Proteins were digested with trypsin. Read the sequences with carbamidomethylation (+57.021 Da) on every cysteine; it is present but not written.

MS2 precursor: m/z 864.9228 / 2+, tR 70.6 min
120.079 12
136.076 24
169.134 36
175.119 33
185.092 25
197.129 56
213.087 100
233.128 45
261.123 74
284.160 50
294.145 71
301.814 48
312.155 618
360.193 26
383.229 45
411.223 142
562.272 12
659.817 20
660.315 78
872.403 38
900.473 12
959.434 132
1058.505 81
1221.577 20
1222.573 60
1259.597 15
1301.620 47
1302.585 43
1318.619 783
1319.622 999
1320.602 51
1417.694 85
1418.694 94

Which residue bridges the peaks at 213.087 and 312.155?
Measured gap 99.068 versus residue mass 99.068: a match to valine (V).

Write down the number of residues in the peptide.
14 residues in total.

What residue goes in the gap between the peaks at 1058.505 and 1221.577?
The observed gap, 163.072, agrees with the residue mass of tyrosine (Y), 163.063.

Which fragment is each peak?
175.12 is y1 +R, 562.27 is y4 +YSH, 872.40 is y6 +YF, 959.43 is y7 +S, 1058.51 is y8 +V, 1221.58 is y9 +Y, 1318.62 is y10 +P, 659.82 is y10^2, 213.09 is b2 +DP, 312.16 is b3 +V, 411.22 is b4 +V, 294.15 is b3-18, 185.09 is a2, 284.16 is a3, 383.23 is a4, 169.13 is int PV-28, 197.13 is int PV, 233.13 is int PY-28, 261.12 is int PY, 360.19 is int VPY, 120.08 is F immonium, 136.08 is Y immonium, 1319.62 is y10 13C

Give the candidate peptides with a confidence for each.
1. DPVVPYVSYFYSHR (0.99)